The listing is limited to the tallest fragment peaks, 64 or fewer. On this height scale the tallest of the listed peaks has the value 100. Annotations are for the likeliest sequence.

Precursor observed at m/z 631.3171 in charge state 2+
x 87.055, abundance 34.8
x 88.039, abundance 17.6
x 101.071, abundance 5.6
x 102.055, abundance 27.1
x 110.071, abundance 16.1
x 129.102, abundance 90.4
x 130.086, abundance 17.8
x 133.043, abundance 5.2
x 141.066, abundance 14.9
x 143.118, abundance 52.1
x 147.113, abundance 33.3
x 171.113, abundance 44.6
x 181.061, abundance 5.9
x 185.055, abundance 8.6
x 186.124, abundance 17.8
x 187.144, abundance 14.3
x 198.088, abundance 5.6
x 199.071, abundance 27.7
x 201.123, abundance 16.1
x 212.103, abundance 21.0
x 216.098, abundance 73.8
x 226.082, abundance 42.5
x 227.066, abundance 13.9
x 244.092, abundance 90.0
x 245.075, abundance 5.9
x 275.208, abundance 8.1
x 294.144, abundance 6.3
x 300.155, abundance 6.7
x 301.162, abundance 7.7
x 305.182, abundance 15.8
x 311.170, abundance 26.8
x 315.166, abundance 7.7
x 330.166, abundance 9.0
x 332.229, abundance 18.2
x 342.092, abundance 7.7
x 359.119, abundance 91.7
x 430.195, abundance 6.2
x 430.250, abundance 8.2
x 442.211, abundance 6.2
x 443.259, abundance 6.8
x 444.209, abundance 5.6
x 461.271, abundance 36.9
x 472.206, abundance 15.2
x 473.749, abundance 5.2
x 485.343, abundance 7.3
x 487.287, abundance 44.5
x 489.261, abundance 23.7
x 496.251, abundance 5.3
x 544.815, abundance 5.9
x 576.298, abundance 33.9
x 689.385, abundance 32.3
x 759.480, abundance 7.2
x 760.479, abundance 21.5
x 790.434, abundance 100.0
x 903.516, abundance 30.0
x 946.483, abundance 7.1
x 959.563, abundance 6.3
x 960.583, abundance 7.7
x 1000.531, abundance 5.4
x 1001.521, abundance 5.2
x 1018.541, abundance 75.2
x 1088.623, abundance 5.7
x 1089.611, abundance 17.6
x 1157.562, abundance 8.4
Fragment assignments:
mz,ion
147.113,y1
275.208,y2
332.229,y3
461.271,y4
576.298,y5
689.385,y6
790.434,y7
903.516,y8
1018.541,y9
244.092,b2
359.119,b3
472.206,b4
129.102,y1-H2O
130.086,y1-NH3
443.259,y4-H2O
1000.531,y9-H2O
1001.521,y9-NH3
226.082,b2-H2O
227.066,b2-NH3
342.092,b3-NH3
87.055,a1
216.098,a2
444.209,a4
186.124,int GK
245.075,int ED
315.166,int EGK
330.166,int DIT
430.195,int N[+0.9840]EGK
88.039,imm. D
102.055,imm. E
Peptide call: NEDITIN[+0.9840]EGKK (confident, 99%)
Chemical formula: C52H88N14O22 | Theoretical neutral mass: 1260.6198 Da | Share of listed intensity explained: 66% | Bond coverage: 9 of 10 | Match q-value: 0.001 | Protein's organism: Helicobacter pylori | Observed mass: 1260.620 Da | Stretches of unproven order: N1-E2

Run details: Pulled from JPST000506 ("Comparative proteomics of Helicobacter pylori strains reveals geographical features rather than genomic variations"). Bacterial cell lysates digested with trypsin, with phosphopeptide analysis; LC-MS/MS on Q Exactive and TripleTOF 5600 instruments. Sample conditions: organism: Helicobacter pylori. Digested with trypsin.